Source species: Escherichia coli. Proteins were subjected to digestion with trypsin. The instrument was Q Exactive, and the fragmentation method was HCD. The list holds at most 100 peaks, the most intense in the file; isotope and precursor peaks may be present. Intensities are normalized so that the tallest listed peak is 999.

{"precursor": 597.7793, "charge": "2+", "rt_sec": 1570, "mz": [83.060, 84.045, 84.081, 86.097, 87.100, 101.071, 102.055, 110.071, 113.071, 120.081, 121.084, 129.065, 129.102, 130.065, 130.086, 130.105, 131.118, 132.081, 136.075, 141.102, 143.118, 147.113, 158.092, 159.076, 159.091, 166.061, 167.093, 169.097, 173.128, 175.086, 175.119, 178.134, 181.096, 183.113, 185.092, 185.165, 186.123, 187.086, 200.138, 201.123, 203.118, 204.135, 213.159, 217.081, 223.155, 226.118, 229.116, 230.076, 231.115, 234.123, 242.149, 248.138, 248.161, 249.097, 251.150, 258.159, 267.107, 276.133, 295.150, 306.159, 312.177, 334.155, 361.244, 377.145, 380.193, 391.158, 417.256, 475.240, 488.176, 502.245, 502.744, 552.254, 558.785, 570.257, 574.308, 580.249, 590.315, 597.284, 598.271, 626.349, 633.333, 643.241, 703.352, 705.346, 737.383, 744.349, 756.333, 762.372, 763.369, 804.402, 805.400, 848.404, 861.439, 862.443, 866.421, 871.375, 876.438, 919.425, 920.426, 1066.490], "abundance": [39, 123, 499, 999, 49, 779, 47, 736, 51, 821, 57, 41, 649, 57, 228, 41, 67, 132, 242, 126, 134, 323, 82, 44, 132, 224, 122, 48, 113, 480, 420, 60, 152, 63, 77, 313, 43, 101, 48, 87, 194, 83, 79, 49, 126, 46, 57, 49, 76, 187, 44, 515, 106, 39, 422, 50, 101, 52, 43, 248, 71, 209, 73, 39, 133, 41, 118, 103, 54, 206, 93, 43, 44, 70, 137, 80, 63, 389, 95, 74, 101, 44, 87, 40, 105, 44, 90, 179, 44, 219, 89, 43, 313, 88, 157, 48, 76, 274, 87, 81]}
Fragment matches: 175.119 = y1 +R | 312.177 = y2 +H | 475.240 = y3 +Y | 574.308 = y4 +V | 703.352 = y5 +E | 804.402 = y6 +T | 919.425 = y7 +D | 1066.490 = y8 +F | 129.065 = b1 +[Carbamidomethyl]-A | 276.133 = b2 +F | 391.158 = b3 +D | 158.092 = y1-NH3 | 295.150 = y2-NH3 | 101.071 = a1 | 248.138 = a2 | 84.045 = E-H2O immonium | 102.055 = E immonium | 110.071 = H immonium | 120.081 = F immonium | 136.075 = Y immonium | 121.084 = F immonium 13C | 805.400 = y6 13C | 920.426 = y7 13C
Best candidate: [Carbamidomethyl]-AFDTEVYHR [70%]; something unlisted [30%]